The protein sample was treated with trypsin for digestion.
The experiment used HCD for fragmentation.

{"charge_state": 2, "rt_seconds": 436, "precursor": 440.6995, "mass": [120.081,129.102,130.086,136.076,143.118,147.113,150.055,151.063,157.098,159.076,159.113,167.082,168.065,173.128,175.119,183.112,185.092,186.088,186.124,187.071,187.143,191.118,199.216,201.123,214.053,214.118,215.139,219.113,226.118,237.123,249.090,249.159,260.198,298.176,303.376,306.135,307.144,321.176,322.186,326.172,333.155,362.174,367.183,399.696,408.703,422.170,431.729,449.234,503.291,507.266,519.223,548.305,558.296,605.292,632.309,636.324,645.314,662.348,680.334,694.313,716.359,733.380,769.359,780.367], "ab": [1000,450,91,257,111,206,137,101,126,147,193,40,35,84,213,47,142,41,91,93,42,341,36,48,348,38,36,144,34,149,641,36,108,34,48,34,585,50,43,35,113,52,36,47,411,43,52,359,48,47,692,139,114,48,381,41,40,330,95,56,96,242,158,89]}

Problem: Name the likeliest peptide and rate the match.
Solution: TM[Oxidation]IPDC[Carbamidomethyl]K (confidence 99%)

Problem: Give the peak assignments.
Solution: 129.102 [y1-H2O] | 130.086 [y1-NH3] | 147.113 [y1] | 185.092 [b2-CH4SO] | 249.090 [b2] | 298.176 [b3-CH4SO] | 307.144 [y2] | 326.172 [int(IPD)] | 362.174 [b3] | 422.170 [y3] | 519.223 [y4] | 632.309 [y5]

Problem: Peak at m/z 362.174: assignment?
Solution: The ion at m/z 362.174 is b3, corresponding to the first 3 residues (TMI), charge 1+.

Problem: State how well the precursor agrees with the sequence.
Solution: That is an error of +1.6 ppm, since the calculated m/z is 440.6988.